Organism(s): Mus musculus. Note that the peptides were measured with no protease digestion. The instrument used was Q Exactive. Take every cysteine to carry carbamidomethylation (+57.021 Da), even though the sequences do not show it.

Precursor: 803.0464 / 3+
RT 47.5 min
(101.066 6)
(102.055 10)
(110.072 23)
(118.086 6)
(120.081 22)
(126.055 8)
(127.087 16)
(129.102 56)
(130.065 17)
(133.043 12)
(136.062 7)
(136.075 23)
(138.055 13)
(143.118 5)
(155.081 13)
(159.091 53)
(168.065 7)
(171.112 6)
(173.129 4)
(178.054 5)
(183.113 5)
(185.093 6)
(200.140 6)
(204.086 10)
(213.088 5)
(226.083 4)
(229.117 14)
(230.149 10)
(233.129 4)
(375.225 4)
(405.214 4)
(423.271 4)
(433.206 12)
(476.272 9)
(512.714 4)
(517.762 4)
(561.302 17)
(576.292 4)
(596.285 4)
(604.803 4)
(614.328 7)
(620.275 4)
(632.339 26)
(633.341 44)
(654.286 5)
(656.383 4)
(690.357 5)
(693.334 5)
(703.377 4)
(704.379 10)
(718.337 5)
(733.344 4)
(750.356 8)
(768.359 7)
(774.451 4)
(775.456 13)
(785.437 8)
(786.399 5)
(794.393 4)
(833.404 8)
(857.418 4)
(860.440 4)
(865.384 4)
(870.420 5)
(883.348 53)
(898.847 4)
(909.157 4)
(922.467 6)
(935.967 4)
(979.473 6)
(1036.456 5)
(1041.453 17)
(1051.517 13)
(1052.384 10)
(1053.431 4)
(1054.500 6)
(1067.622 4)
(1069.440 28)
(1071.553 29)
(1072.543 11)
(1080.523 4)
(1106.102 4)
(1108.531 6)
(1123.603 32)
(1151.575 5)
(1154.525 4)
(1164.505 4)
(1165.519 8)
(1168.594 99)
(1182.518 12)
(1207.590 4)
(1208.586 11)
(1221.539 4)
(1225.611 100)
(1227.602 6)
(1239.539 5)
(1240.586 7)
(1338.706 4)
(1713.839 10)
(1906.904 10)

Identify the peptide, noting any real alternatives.
(pyro)-QNGKDQNDWIGPPNNNGVTKEV (prob. 99%)

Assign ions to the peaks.
- 102.06: imm E
- 118.09: y(1)
- 127.09: internal-GP-CO
- 143.12: internal-IG-CO
- 155.08: internal-GP
- 159.09: imm W
- 171.11: internal-IG
- 226.08: b(2)
- 229.12: y(2)-H2O
- 230.15: internal-TK
- 375.23: y(3)
- 476.27: y(4)
- 576.29: y(11)-NH3^2
- 604.80: y(12)-NH3^2
- 620.28: b(11)^2
- 654.29: b(6)
- 860.44: y(8)
- 883.35: b(8)
- 1054.50: y(10)-NH3
- 1069.44: b(9)
- 1071.55: y(10)
- 1151.58: y(11)-NH3
- 1154.53: a(10)
- 1164.51: b(10)-H2O
- 1168.59: y(11)
- 1182.52: b(10)
- 1207.59: y(12)-H2O
- 1208.59: y(12)-NH3
- 1221.54: b(11)-H2O
- 1225.61: y(12)
- 1239.54: b(11)
- 1338.71: y(13)